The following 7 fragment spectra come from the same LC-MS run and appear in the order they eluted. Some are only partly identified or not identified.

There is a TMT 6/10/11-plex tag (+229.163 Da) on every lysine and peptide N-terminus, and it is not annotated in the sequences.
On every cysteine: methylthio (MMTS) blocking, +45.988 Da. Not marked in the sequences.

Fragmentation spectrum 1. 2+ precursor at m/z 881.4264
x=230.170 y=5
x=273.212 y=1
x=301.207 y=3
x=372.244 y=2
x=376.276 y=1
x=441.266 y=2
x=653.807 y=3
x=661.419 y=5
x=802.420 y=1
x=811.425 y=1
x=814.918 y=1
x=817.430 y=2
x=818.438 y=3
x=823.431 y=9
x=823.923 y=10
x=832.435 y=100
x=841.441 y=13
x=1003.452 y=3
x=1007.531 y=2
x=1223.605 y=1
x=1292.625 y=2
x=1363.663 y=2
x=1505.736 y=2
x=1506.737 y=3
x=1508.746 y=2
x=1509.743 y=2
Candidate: AAS(+79.97)SESSGDREK
Assignment confidence: very high, 98%
Also possible: -
Monoisotopic mass: 1760.8348 Da; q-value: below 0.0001; From protein: Splicing factor 3B subunit 2 (Sf3b2, Q3UJB0); Protein's organism: Mus musculus; Neutral mass: 1760.838 Da; Residues whose order the peaks leave open: S4-E5, S6-D9, R10-E11
Assignments: 230.170 [tag ion], 273.212 [a1], 301.207 [b1], 372.244 [b2], 376.276 [y1], 441.266 [b3-H3PO4], 661.419 [y3], 832.435 [precursor-H3PO4^2], 1003.452 [b9-H3PO4], 1007.531 [y7], 1223.605 [y9], 1292.625 [y10-H3PO4], 1363.663 [y11-H3PO4]

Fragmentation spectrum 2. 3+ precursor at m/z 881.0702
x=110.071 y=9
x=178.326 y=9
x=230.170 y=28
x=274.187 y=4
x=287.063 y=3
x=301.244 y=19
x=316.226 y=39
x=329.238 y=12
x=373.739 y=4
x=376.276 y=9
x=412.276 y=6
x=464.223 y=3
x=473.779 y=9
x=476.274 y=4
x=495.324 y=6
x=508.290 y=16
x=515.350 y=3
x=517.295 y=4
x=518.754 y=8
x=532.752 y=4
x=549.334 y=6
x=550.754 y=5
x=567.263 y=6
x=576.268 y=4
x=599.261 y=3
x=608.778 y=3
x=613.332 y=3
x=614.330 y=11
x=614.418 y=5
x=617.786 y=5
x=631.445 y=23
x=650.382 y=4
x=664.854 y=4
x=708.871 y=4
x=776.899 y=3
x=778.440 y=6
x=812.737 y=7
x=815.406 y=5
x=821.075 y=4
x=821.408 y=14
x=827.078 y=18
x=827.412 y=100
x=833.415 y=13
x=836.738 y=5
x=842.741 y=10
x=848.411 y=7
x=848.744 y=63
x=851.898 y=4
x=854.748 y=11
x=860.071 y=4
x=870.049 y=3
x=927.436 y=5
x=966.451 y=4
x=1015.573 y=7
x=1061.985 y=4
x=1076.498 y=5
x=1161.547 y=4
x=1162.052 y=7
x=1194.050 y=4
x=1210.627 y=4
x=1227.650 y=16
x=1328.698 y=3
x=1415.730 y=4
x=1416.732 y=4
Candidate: VM(+15.99)HTQCHSTPDS(+79.97)AEDVRK
Assignment confidence: very high, 99%
Also possible: -
Monoisotopic mass: 2640.1901 Da; From protein: Alpha-2-HS-glycoprotein (Ahsg, P29699); Protein's organism: Mus musculus; Neutral mass: 2640.189 Da; Residues whose order the peaks leave open: T4-S12, A13-E14, V16-R17
Assignments: 110.071 [imm H], 230.170 [tag ion], 301.244 [a1], 316.226 [y3^2], 329.238 [b1], 373.739 [y4^2], 376.276 [y1], 412.276 [b2-CH4SO], 473.779 [y6^2], 476.274 [b2], 508.290 [y7-H3PO4^2], 515.350 [y2-NH3], 549.334 [b3-CH4SO], 599.261 [b8-H2O^2], 613.332 [b3], 614.330 [y9-H3PO4^2], 614.418 [y3-NH3], 631.445 [y3], 650.382 [b4-CH4SO], 664.854 [y10-H3PO4^2], 776.899 [y12-H3PO4^2], 778.440 [b5-CH4SO], 848.411 [precursor-H3PO4^3], 927.436 [b6-CH4SO], 1015.573 [y7-H3PO4], 1227.650 [y9-H3PO4], 1328.698 [y10-H3PO4], 1415.730 [y11-H3PO4], 1416.732 [y11-H3PO4 M+1]

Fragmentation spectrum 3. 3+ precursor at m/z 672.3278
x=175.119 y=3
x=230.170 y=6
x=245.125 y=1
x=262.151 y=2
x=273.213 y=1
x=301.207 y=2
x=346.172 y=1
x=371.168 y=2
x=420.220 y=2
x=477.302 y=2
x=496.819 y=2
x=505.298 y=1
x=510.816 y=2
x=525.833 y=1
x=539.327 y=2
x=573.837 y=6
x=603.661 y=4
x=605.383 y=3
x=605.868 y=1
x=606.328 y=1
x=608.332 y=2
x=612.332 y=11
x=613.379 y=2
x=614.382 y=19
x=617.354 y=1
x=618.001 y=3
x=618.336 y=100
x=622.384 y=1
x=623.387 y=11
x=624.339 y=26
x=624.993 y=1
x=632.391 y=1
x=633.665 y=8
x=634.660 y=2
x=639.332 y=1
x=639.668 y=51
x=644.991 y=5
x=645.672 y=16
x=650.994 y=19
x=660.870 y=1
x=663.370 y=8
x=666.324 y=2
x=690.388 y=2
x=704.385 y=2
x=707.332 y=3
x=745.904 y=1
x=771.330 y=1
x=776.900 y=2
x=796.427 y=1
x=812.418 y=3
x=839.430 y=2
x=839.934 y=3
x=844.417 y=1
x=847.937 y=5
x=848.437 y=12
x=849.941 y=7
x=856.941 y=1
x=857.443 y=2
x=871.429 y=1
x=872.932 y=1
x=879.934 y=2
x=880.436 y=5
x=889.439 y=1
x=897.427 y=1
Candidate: AGFGTKGS(+79.97)SSSM(+15.99)TSR
Assignment confidence: very high, 98%
Also possible: -
Monoisotopic mass: 2013.9597 Da; From protein: Desmin (Des, P31001); Protein's organism: Mus musculus; Neutral mass: 2013.962 Da; Residues whose order the peaks leave open: G2-F3, G4-T5, S9-T13
Assignments: 175.119 [y1], 230.170 [tag ion], 245.125 [y2-NH3], 262.151 [y2], 273.213 [a1], 301.207 [b1], 346.172 [y3-NH3], 477.302 [a3], 505.298 [b3], 510.816 [b6^2], 539.327 [b7^2], 573.837 [b8-H3PO4^2], 617.354 [b9-H3PO4^2], 639.668 [precursor-H3PO4^3], 650.994 [precursor-CH4SO^3], 660.870 [b10-H3PO4^2], 663.370 [b5], 666.324 [precursor-H2O^3], 704.385 [b11-H3PO4^2], 707.332 [y7-CH4SO], 771.330 [y7]

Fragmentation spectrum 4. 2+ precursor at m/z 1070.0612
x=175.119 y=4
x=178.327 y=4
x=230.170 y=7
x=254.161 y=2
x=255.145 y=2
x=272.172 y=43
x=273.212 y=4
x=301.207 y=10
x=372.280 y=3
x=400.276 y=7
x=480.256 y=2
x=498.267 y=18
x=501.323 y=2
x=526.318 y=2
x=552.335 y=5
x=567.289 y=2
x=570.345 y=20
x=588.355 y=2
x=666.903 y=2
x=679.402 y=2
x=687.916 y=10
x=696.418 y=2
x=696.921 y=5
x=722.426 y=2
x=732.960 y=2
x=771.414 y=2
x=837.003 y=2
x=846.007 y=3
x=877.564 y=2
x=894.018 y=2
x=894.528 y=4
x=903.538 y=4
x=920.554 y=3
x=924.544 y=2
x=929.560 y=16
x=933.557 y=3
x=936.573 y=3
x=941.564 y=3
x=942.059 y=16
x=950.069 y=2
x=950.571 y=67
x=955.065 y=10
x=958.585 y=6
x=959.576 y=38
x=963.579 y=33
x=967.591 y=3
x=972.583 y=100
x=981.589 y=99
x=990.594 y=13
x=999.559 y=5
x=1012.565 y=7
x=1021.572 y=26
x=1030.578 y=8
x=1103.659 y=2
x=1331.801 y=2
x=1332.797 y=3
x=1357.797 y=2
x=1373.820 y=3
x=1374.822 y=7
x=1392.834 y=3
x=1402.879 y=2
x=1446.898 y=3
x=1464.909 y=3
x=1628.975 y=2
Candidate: AVTS(+79.97)PPRVKS(+79.97)PEPR
Assignment confidence: very high, 99%
Also possible: -
Monoisotopic mass: 2138.1056 Da; From protein: Titin (Ttn, A2ASS6); Protein's organism: Mus musculus; Neutral mass: 2138.108 Da; Residues whose order the peaks leave open: S4-S10, P11-E12
Assignments: 175.119 [y1], 230.170 [tag ion], 254.161 [y2-H2O], 255.145 [y2-NH3], 272.172 [y2], 273.212 [a1], 301.207 [b1], 372.280 [a2], 400.276 [b2], 480.256 [y4-H2O], 498.267 [y4], 501.323 [b3], 567.289 [y5-H3PO4], 570.345 [b4-H3PO4], 920.554 [b7-H3PO4], 924.544 [y6-H3PO4], 1373.820 [y10-H3PO4]

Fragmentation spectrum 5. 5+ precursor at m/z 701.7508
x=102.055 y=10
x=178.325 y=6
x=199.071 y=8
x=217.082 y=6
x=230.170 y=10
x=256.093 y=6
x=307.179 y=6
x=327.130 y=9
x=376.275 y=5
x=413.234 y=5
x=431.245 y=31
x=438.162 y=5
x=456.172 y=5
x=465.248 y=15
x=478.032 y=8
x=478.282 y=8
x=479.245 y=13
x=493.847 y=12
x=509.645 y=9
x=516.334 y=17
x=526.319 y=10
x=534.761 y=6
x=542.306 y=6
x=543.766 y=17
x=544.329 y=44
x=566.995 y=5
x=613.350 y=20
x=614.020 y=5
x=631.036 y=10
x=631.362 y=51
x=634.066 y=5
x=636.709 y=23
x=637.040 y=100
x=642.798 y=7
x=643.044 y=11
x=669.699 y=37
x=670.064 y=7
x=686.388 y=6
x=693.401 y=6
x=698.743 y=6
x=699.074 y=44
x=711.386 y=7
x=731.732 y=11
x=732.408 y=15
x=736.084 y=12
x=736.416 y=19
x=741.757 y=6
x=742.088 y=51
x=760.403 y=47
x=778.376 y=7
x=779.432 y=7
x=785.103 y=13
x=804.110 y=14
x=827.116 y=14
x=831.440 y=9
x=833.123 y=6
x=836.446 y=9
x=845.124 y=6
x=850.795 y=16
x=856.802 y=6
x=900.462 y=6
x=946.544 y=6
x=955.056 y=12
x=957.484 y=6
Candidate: GGSISEAS(+79.97)GEES(+79.97)VPLGDRGSQEKPRK
Assignment confidence: low, 50%
Also possible: GGSISEAS(+79.97)GEESVPLGDRGS(+79.97)QEKPRK (very low, 35%)
The site of the modification is ambiguous.
From protein: Junctional sarcoplasmic reticulum protein 1 (Jsrp1, Q3MI48); Protein's organism: Mus musculus; Neutral mass: 3503.718 Da
Assignments, taking the likeliest candidate: 102.055 [imm E], 230.170 [tag ion], 376.275 [y1], 413.234 [b3-H2O], 431.245 [b3], 493.847 [y4^2], 516.334 [a4], 526.319 [b4-H2O], 544.329 [b4], 613.350 [b5-H2O], 631.362 [b5], 732.408 [a6], 760.403 [b6], 831.440 [b7], 836.446 [y18^3], 900.462 [b8-H3PO4], 955.056 [y13-NH3^2], 957.484 [b9-H3PO4]

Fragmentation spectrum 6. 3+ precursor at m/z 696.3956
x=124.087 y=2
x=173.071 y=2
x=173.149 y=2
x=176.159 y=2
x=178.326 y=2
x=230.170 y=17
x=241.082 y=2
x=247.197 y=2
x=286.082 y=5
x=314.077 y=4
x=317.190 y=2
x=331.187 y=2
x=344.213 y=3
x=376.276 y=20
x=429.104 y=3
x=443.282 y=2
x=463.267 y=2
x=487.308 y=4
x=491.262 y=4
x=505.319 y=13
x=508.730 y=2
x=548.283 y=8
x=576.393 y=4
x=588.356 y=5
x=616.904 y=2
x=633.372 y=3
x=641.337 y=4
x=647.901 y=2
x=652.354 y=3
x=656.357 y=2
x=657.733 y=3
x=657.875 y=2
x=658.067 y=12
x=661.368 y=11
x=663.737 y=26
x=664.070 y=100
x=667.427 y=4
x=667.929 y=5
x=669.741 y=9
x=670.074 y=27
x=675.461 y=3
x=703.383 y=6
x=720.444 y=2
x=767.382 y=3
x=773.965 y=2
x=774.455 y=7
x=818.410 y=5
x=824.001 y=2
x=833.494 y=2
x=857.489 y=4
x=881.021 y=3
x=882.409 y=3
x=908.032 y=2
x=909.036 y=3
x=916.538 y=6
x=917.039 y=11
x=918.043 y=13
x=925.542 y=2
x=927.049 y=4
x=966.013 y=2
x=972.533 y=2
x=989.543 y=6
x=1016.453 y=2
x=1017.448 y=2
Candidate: NVSGS(+79.97)TKAEVTVK
Assignment confidence: low, 50%
Also possible: NVS(+79.97)GSTKAEVTVK (low, 45%)
The site of the modification is ambiguous.
From protein: Titin (Ttn, A2ASS6); Protein's organism: Mus musculus; Neutral mass: 2086.165 Da
Assignments, taking the likeliest candidate: 230.170 [tag ion], 344.213 [b1], 376.276 [y1], 443.282 [b2], 576.393 [y3], 616.904 [y7^2], 656.357 [b5-H3PO4], 657.875 [b9-H3PO4^2], 663.737 [precursor-H3PO4^3], 667.427 [y8^2], 667.929 [y8^2 M+1], 675.461 [y4], 773.965 [y11-H3PO4^2]

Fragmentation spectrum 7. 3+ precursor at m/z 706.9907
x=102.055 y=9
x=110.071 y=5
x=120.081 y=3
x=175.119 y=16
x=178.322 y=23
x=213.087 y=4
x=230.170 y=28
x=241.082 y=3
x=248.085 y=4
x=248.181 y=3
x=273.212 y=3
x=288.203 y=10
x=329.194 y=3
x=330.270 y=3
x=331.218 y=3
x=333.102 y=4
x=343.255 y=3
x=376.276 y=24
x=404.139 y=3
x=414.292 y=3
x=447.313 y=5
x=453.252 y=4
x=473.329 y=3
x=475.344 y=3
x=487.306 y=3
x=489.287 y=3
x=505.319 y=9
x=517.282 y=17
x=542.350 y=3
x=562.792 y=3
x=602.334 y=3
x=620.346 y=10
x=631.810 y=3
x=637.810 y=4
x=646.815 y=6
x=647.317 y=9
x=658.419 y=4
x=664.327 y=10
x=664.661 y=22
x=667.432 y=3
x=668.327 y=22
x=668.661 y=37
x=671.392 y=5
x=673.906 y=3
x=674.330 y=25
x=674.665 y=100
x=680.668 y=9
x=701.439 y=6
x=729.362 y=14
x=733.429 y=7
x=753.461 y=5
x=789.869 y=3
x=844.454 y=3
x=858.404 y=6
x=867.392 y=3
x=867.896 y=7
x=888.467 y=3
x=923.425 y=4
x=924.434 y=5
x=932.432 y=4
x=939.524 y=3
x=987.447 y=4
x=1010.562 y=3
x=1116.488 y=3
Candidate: TGEPDEEEGTFRSS(+79.97)IR
Assignment confidence: low, 50%
Also possible: TGEPDEEEGTFRS(+79.97)SIR (very low, 25%); TGEPDEEEGT(+79.97)FRSSIR (very low, 20%)
The site of the modification is ambiguous.
From protein: Phospholemman (Fxyd1, Q9Z239); Protein's organism: Mus musculus; Neutral mass: 2117.950 Da
Assignments, taking the likeliest candidate: 102.055 [imm E], 120.081 [imm F], 175.119 [y1], 230.170 [tag ion], 288.203 [y2], 331.218 [b1], 453.252 [y8-H3PO4^2], 489.287 [a3], 517.282 [b3], 646.815 [y11-H3PO4^2], 647.317 [y11-H3PO4^2 M+1], 674.330 [precursor-H3PO4^3], 729.362 [b5], 858.404 [b6], 867.392 [b14-H3PO4^2], 987.447 [b7], 1116.488 [b8]

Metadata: Source species: Mus musculus. Conditions of this sample: strain: C57BL/6J; material: quadriceps muscle; extract: TiO2 phosphopeptide enrichment (acetyl-lysine flow-through); sex: male; mixed groups: young, aged, aged + Corylin, pooled reference. The protease here was trypsin. The instrument in this experiment was Orbitrap Fusion Lumos.